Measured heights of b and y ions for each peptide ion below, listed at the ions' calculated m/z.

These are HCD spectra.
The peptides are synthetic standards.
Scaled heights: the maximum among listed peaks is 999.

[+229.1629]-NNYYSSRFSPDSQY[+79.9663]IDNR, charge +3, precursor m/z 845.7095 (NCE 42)
175.119 240 y1
289.162 999 y2
344.213 110 b1
404.189 60 y3
458.256 170 b2
517.273 20 y4
557.778 60 b7(2+)
621.319 180 b3
674.828 30 b9(2+)
760.303 20 y5
780.868 190 b11(2+)
784.383 100 b4
824.384 70 b12(2+)
871.415 70 b5
888.413 70 b13(2+)
958.447 40 b6
975.393 130 y7
1187.473 40 y9

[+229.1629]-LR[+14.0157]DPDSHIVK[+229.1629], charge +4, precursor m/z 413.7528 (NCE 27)
238.176 10 y2(2+)
294.718 30 y3(2+)
314.703 140 b3(2+)
343.254 10 b1
355.528 170 b7(3+)
363.247 10 y4(2+)
376.276 380 y1
393.222 50 b8(3+)
406.763 90 y5(2+)
420.742 310 b5(2+)
426.245 20 b9(3+)
464.258 160 b6(2+)
475.344 689 y2
512.803 80 y7(2+)
532.788 999 b7(2+)
588.428 110 y3
589.330 60 b8(2+)
628.398 10 b3
927.510 30 b6

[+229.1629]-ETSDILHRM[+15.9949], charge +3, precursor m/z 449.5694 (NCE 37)
166.053 20 y1
230.110 50 y3(2+)
286.652 20 y4(2+)
322.154 30 y2
359.213 90 b1
459.213 170 y3
460.260 90 b2
547.292 90 b3
572.297 110 y4
591.327 10 b8(2+)
662.319 999 b4
775.404 100 b5
888.488 20 b6

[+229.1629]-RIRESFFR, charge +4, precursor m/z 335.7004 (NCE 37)
175.119 859 y1
193.639 180 b1(2+)
219.157 40 b3(3+)
262.171 40 b4(3+)
291.182 70 b5(3+)
322.187 999 y2
328.232 30 b3(2+)
386.271 70 b1
392.753 30 b4(2+)
421.219 40 y6(2+)
436.269 40 b5(2+)
469.256 320 y3
477.761 130 y7(2+)
499.355 80 b2
556.288 280 y4
583.338 30 b7(2+)
685.330 140 y5

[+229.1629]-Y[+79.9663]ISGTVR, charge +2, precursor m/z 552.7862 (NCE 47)
175.119 999 y1
274.187 140 y2
375.235 60 y3
432.257 100 y4
473.200 509 b1
519.289 120 y5
586.284 180 b2
632.373 90 y6
673.316 100 b3
730.337 190 b4
831.385 30 b5

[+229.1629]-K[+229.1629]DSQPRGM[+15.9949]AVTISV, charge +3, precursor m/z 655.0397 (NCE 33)
118.086 180 y1
205.118 999 y2
294.218 20 b1(2+)
318.202 50 y3
351.731 260 b2(2+)
395.247 20 b3(2+)
419.250 10 y4
459.276 50 b4(2+)
585.853 40 b6(2+)
587.428 10 b1
589.356 70 y6
614.364 10 b7(2+)
702.455 90 b2
723.400 60 b9(2+)
772.935 210 b10(2+)
823.458 649 b11(2+)
880.000 200 b12(2+)
917.546 10 b4
923.516 60 b13(2+)
1261.657 10 y12

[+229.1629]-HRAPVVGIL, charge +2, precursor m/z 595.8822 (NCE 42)
132.102 150 y1
245.186 100 y2
346.214 290 b4(2+)
367.229 180 b1
395.748 659 b5(2+)
445.282 450 b6(2+)
473.793 999 b7(2+)
523.330 180 b2
530.335 100 b8(2+)
594.367 70 b3
597.397 30 y6
691.420 40 b4
790.489 240 b5
824.535 60 y8
889.557 70 b6
946.578 470 b7

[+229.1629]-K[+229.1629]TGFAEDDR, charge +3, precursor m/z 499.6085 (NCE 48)
175.119 999 y1
290.146 759 y2
294.218 20 b1(2+)
344.742 20 b2(2+)
373.252 110 b3(2+)
405.173 70 y3
446.786 140 b4(2+)
482.305 60 b5(2+)
534.215 20 y4
546.826 30 b6(2+)
604.340 60 b7(2+)
605.253 40 y5
661.853 30 b8(2+)
809.342 20 y7
910.390 50 y8

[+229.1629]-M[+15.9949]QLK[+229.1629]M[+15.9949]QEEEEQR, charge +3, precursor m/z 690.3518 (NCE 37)
175.119 425 y1
303.178 999 y2
377.206 75 b1
432.220 225 y3
488.307 100 b4(2+)
505.264 50 b2
561.263 175 y4
618.348 25 b3
625.854 25 b6(2+)
754.896 50 b8(2+)
782.896 50 y10(2+)
819.348 75 y6
819.418 50 b9(2+)
846.925 75 y11(2+)
883.939 275 b10(2+)
947.406 75 y7

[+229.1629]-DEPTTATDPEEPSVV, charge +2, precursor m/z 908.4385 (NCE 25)
217.155 100 y2
304.187 30 y3
401.239 999 y4
474.240 60 b2
530.282 40 y5
672.340 80 b4
756.377 200 y7
773.388 60 b5
844.425 140 b6
871.404 30 y8
945.473 200 b7
1043.489 20 y10
1060.500 929 b8
1286.595 180 b10
1415.638 999 b11

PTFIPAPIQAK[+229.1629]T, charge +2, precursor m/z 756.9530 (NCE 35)
199.108 200 b2
346.176 679 b3
443.782 170 y6(2+)
459.260 90 b4
477.323 120 y2
479.300 30 y7(2+)
527.827 60 y8(2+)
548.361 180 y3
556.313 20 b5
584.369 30 y9(2+)
627.350 10 b6
676.419 220 y4
789.503 40 y5
886.556 500 y6
957.593 100 y7
1054.646 999 y8
1167.730 30 y9

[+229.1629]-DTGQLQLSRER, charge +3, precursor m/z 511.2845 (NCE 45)
175.119 569 y1
230.635 10 y3(2+)
274.151 30 y4(2+)
304.162 130 y2
330.693 40 y5(2+)
345.197 320 b1
394.722 30 y6(2+)
446.245 330 b2
451.264 40 y7(2+)
460.263 20 y3
503.266 799 b3
543.804 50 y9(2+)
547.295 60 y4
594.328 220 y10(2+)
614.846 20 b9(2+)
631.325 999 b4
660.379 60 y5
679.367 30 b10(2+)
744.409 170 b5
788.437 40 y6
872.468 70 b6
901.521 30 y7
985.552 40 b7
1072.584 10 b8
1086.601 10 y9

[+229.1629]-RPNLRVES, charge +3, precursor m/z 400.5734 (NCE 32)
106.050 999 y1
193.639 444 b1(2+)
235.092 74 y2
299.187 185 b3(2+)
355.729 333 b4(2+)
386.271 74 b1
407.725 222 y7(2+)
433.780 148 b5(2+)
483.324 148 b2
490.262 333 y4
547.835 111 b7(2+)
603.346 370 y5
717.389 222 y6
814.442 481 y7